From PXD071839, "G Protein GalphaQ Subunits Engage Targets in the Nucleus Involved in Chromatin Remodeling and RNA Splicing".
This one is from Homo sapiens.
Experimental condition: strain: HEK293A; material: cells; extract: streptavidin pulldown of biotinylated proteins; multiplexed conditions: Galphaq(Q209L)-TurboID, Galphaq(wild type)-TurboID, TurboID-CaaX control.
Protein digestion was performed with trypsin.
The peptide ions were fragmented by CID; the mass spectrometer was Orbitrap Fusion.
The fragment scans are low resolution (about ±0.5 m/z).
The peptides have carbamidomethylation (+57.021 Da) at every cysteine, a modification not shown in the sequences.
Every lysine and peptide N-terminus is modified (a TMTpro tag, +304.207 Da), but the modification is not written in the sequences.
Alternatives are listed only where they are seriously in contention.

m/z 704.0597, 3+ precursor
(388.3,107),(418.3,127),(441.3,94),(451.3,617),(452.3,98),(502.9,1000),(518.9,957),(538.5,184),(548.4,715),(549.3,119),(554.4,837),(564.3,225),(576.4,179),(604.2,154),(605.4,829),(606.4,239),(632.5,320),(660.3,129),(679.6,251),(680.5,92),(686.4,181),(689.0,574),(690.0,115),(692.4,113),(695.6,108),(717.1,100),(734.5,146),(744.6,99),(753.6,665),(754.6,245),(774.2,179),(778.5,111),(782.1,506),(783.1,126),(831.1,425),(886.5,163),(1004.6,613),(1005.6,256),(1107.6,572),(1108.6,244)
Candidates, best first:
* ISAPNVDFN[Deamidated]LEGPK	60%
* ISAPN[Deamidated]VDFNLEGPK	30%
These differ only in where the modification sits.
From protein: Neuroblast differentiation-associated protein AHNAK (AHNAK, Q09666) | Position in protein: 5447-5460 | Species: Homo sapiens
Ion assignments (top candidate): 418.3 = b1+, 451.3 = y1+, 452.3 = y1+ isotope, 548.4 = y2+, 549.3 = y2+ isotope, 576.4 = b3+, 605.4 = y3+, 606.4 = y3+ isotope, 632.5 = b9++, 689.0 = b10++, 734.5 = y4+, 744.6 = b11-H2O++, 753.6 = b11++, 782.1 = b12++, 886.5 = b6+